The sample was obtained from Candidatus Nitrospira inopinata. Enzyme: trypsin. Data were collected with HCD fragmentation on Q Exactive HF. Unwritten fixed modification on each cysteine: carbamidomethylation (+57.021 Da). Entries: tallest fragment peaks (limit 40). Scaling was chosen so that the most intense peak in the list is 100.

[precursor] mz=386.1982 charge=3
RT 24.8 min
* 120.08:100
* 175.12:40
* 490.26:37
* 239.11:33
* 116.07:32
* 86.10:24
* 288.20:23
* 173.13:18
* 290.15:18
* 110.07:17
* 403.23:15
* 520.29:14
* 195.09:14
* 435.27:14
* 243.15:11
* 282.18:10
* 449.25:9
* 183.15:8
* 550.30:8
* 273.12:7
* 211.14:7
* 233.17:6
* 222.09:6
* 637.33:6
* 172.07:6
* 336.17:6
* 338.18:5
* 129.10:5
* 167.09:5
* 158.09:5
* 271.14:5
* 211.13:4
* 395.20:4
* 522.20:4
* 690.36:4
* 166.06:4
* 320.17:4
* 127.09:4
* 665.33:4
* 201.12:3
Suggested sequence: SIHGPDDFIR [99%]
Elemental formula: C51H77N15O16
Calculated mass: 1155.5673 Da
Mass error: +4.7 ppm
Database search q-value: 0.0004
From protein: dTDP-glucose 4,6-dehydratase (rmlB, A0A0S4L0D3)
Residues: 120-129
Protein's organism: Candidatus Nitrospira
Residues whose order the peaks leave open: S1-I2
Explained peaks: 175.12 y1, 288.20 y2, 435.27 y3, 550.30 y4, 665.33 y5, 201.12 b2, 338.18 b3, 395.20 b4, 158.09 y1-NH3, 320.17 b3-H2O, 173.13 a2, 167.09 int(HG-CO), 195.09 int(HG), 86.10 immonium L/I, 110.07 immonium H, 120.08 immonium F